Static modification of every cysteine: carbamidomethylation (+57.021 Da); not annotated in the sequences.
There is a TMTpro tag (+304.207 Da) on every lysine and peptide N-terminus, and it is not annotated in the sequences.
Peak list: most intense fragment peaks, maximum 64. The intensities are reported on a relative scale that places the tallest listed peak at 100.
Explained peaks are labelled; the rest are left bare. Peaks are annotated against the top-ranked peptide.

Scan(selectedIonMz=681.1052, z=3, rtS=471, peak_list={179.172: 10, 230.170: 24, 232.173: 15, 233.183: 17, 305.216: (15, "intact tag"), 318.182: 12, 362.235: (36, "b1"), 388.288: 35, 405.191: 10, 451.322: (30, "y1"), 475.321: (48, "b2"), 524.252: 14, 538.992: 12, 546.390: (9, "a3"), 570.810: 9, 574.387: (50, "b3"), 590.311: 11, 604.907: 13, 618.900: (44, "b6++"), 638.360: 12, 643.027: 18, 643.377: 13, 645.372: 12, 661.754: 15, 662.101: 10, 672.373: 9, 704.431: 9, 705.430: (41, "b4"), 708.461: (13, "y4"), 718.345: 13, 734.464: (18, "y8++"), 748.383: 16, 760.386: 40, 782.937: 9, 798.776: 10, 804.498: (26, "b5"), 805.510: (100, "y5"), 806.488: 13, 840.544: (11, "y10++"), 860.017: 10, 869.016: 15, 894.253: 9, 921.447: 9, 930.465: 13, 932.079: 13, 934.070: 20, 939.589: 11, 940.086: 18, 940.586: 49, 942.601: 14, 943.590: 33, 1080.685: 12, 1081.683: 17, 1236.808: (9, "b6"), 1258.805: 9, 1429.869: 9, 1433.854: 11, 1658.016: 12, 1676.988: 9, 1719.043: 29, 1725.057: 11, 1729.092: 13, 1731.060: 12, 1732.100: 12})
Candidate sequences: {"GLVMVKPGSIK": 0.99}
Modifications: only the fixed ones; Formula: C75[13C]21H168N16[15N]6O22S; Monoisotopic mass: 2040.2951 Da; Matched intensity: 37%; Bond coverage: 8 of 10; Protein: Elongation factor Tu, mitochondrial (TUFM, P49411); Position in protein: 340-350; Observed mass: 2040.294 Da

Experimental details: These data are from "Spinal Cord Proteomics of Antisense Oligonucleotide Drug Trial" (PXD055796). The sample was sourced from Homo sapiens. Conditions of this sample: run type: fraction series; material: spinal cord tissue; extract: high-pH reversed-phase peptide fraction; fraction: 56. The proteins had been digested by trypsin. Spectra were recorded on Orbitrap Astral using HCD fragmentation.